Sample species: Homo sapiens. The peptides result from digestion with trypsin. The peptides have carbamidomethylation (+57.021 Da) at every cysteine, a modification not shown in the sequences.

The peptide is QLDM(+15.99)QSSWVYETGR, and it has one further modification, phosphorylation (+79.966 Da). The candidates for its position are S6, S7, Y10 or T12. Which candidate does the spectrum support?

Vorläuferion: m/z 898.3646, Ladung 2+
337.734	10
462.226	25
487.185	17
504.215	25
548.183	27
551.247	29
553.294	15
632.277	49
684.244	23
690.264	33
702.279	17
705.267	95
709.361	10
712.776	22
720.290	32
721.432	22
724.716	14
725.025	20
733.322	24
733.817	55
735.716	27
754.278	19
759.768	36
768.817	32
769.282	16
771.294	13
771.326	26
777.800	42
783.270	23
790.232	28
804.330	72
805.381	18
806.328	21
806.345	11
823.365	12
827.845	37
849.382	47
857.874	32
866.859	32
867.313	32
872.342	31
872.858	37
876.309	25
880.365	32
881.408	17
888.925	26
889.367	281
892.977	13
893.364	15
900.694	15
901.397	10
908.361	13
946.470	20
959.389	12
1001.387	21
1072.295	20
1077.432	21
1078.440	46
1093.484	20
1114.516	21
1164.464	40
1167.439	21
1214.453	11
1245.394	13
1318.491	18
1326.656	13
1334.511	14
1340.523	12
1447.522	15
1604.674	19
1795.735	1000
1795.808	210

The assignment to Y10 agrees with y4 at 462.226 and b10 at 1334.511, while the assignment to T12 does not. y5 at 705.267, y6 at 804.330 and b7 at 806.328 will fit Y10 but will not fit S7. The evidence from y5 at 705.267, y6 at 804.330 and b7 at 806.328 fits Y10 and not S6. site: Y10 | peptide: QLDM(+15.99)QSSWVY(+79.97)ETGR.

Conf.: 0.90
Peaks accounted for: 1795.735 [p], 889.367 [p-H2O^2], 705.267 [y5], 804.330 [y6], 632.277 [b5], 849.382 [p-H3PO4^2], 777.800 [y12^2], 1164.464 [y9], 720.290 [y11^2], 462.226 [y4], 504.215 [b4], 806.328 [b7], 1077.432 [y8], 487.185 [b4-NH3], 702.279 [b6-NH3], 769.282 [y12-NH3^2], 1334.511 [b10]